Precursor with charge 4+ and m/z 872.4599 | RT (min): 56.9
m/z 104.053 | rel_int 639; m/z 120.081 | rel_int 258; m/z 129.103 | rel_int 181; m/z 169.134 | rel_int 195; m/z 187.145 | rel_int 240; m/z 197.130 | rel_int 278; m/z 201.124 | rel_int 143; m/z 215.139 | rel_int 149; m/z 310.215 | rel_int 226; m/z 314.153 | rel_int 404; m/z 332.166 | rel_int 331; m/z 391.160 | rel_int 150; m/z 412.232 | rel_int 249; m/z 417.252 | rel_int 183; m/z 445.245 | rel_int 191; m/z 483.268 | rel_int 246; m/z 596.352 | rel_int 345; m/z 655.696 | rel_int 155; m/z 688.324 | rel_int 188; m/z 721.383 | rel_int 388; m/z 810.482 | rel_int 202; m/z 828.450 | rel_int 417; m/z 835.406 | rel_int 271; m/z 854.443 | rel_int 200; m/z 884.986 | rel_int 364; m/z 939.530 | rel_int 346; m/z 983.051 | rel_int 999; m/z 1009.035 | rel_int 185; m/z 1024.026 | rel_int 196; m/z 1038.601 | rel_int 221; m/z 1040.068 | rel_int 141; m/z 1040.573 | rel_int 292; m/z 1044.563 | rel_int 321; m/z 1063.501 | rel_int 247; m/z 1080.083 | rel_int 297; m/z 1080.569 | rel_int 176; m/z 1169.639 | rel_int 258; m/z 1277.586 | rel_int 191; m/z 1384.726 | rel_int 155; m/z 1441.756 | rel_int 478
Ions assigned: [(412.23, "y3 +HQK"), (483.27, "y4 +A"), (596.35, "y5 +L"), (810.48, "y7 +TI"), (939.53, "y8 +E"), (1038.60, "y9 +V"), (1169.64, "y10 +M"), (1384.73, "y12 +SQ"), (1441.76, "y13 +G"), (721.38, "y13++"), (828.45, "y15++ +TI"), (884.99, "y16++ +L"), (983.05, "y18++ +PV"), (655.70, "y18+++"), (1040.07, "y19++ +N"), (201.12, "b2 +IS"), (332.17, "b3 +M"), (445.25, "b4 +I"), (835.41, "b7 +FQD"), (1063.50, "b9 +PM"), (129.10, "y1-H2O"), (314.15, "b3-H2O"), (1277.59, "b11-H2O"), (417.25, "a4"), (169.13, "PV-CO internal"), (187.15, "TL-CO internal"), (197.13, "PV internal"), (215.14, "TL internal"), (310.22, "PVL internal"), (391.16, "FQD internal"), (104.05, "imm M"), (120.08, "imm F"), (1040.57, "y19++ iso1")]
Rank 1: ISMIFQDPMMTLNPVLTIGSQMVETILAHQK
Reliability: confident, 99%
Other possibilities: none found
Mods: none
Error: +8.9 ppm
Explained intensity: 86%
Cleavages seen: 18 of 30
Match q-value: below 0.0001
Species: Nitratidesulfovibrio vulgaris
Residues the ladder does not order: I1-S2, F5-D7, P8-M9, M10-L12, P14-V15, T17-I18, S20-Q21, T25-I26, H29-K31

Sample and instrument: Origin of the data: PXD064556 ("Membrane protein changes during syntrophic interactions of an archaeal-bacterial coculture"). The study covers Nitratidesulfovibrio vulgaris str. Hildenborough and Methanococcus maripaludis S2. Experimental condition: material: whole cells; medium: CCMA medium, anaerobic, 37 °C; time: stationary phase. Enzyme used for proteolysis: trypsin. Fragmentation by HCD; spectra measured on Orbitrap Exploris 480.